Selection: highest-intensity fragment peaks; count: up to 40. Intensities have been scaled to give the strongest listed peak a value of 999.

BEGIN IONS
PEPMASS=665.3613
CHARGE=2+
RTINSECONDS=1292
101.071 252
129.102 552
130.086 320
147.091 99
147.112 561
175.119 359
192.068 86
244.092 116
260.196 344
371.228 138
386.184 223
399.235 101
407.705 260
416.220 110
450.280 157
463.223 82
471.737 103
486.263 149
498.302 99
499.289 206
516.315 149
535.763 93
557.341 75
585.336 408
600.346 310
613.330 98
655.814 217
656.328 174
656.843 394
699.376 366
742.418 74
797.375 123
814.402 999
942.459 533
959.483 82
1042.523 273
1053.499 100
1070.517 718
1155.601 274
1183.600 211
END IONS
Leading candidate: RELSVNDQQIK
Probability: 0.99
Could also be: none
Formula: C55H96N18O20
Monoisotopic mass: 1328.7048 Da
Explained intensity: 81%
Backbone bonds with an ion: 8 of 10
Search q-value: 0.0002
Ion assignments:
mz,ion
101.071,Imm-Q
129.102,y1-H2O+
130.086,y1-NH3+
147.112,y1+
244.092,int(DQ)
260.196,y2+
371.228,y3-NH3+
399.235,b3+
407.705,b7++
463.223,b8-NH3++
471.737,b8++
486.263,b4+
498.302,y4-H2O+
499.289,y4-NH3+
516.315,y4+
535.763,b9++
557.341,a5+
585.336,b5+
613.330,y5-H2O+
656.843,precursor-NH3++
699.376,b6+
797.375,b7-NH3+
814.402,b7+
942.459,b8+
1042.523,a9+
1053.499,b9-NH3+
1070.517,b9+
1155.601,y10-H2O+
1183.600,b10+

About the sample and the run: Enzyme used for proteolysis: trypsin. Acquired on Q Exactive HF.